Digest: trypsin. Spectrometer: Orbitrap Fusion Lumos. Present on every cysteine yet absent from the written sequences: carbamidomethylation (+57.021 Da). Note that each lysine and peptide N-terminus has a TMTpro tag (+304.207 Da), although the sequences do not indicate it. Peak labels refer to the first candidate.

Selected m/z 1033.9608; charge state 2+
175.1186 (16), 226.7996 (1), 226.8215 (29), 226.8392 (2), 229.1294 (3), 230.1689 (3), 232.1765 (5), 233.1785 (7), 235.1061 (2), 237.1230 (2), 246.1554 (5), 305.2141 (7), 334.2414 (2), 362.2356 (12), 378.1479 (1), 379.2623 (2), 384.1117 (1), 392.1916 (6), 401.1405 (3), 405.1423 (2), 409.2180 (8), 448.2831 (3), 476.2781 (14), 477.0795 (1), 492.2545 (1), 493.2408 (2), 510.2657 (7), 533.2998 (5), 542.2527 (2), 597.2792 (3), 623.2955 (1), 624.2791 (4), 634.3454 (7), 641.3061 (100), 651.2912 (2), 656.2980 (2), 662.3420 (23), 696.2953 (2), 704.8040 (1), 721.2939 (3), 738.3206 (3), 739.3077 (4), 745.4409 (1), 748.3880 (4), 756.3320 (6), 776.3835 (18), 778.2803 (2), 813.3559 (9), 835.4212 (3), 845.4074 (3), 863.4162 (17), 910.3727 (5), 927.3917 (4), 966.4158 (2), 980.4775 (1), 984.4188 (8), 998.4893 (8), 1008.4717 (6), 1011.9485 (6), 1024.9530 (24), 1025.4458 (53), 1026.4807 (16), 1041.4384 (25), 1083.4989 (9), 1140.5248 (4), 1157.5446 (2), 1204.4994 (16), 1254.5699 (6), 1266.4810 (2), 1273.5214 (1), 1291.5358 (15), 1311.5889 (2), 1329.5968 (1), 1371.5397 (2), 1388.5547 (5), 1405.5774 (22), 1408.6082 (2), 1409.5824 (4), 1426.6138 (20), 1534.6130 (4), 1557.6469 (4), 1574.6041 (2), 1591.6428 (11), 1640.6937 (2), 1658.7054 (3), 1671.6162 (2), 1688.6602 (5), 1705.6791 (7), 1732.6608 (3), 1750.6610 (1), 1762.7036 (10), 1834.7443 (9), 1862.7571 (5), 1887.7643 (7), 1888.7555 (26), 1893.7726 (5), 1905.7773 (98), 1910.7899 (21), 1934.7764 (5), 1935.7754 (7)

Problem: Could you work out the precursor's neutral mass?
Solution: Neutral mass = 2 × (m/z − 1.00728) = 2065.907 Da.

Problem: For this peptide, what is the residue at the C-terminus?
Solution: R, arginine.

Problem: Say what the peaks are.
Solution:
y1 +R 175.1186
y2 +A 246.1554
y3 +Y 409.2180
y4 +T 510.2657
y5 +M 641.3061
y6 +D 756.3320
y7 +G 813.3559
y8 +N 927.3917
y9 +G 984.4188
y10 +G 1041.4384
y11 +Y 1204.4994
y12 +S 1291.5358
y13 +N 1405.5774
y14 +E 1534.6130
y15 +G 1591.6428
y16 +N 1705.6791
b1 +G 362.2356
b2 +N 476.2781
b3 +G 533.2998
b4 +E 662.3420
b5 +N 776.3835
b6 +S 863.4162
b7 +Y 1026.4807
b8 +G 1083.4989
b9 +G 1140.5248
b10 +N 1254.5699
b11 +G 1311.5889
b12 +D 1426.6138
b13 +M 1557.6469
b14 +T 1658.7054
y2-NH3 229.1294
y3-NH3 392.1916
y4-H2O 492.2545
y4-NH3 493.2408
y5-H2O 623.2955
y5-NH3 624.2791
y6-H2O 738.3206
y6-NH3 739.3077
y8-NH3 910.3727
y9-H2O 966.4158
y12-H2O 1273.5214
y13-NH3 1388.5547
y15-NH3 1574.6041
y16-NH3 1688.6602
b6-H2O 845.4074
b7-H2O 1008.4717
b12-H2O 1408.6082
b12-NH3 1409.5824
b14-H2O 1640.6937
a1 334.2414
a2 448.2831
a4 634.3454
a5 748.3880
a6 835.4212
a7 998.4893
precursor-H2O^2 1024.9530
precursor-NH3^2 1025.4458
int(YA) 235.1061
int(GDMT) 405.1423
cleaved tag 305.2141

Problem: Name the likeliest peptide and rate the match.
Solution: GNGENSYGGNGDMTYAR
Confidence: very high
Other possibilities: -

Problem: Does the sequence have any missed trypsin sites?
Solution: No.